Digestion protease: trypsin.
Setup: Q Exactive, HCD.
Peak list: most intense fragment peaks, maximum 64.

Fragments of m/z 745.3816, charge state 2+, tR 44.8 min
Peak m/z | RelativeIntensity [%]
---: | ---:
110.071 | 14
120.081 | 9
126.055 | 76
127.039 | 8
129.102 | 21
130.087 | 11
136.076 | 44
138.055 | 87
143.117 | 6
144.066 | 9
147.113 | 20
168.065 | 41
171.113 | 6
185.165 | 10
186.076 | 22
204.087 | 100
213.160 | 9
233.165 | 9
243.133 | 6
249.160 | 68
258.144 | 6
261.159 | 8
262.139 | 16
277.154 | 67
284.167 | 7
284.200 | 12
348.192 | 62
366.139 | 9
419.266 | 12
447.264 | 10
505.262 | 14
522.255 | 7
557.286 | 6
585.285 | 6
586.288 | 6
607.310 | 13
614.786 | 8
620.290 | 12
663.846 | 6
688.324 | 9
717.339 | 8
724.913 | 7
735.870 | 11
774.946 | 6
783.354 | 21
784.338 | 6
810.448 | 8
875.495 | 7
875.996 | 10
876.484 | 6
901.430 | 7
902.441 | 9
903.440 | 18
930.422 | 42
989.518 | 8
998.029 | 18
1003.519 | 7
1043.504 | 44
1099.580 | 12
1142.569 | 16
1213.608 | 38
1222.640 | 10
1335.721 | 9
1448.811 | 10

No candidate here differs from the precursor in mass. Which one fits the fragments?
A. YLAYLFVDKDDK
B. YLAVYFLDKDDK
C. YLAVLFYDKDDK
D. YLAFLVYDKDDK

Answer: C

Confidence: confident
Ions assigned:
147.113	y1
262.139	y2
505.262	y4
620.290	y5
783.354	y6
930.422	y7
1043.504	y8
522.255	y8²⁺
1142.569	y9
1213.608	y10
607.310	y10²⁺
663.846	y11²⁺
277.154	b2
348.192	b3
447.264	b4
129.102	y1-H2O
130.087	y1-NH3
249.160	a2
419.266	a4
143.117	int. AV-CO
171.113	int. AV
185.165	int. VL-CO
213.160	int. VL
233.165	int. LF-CO
261.159	int. LF
120.081	imm(F)
136.076	imm(Y)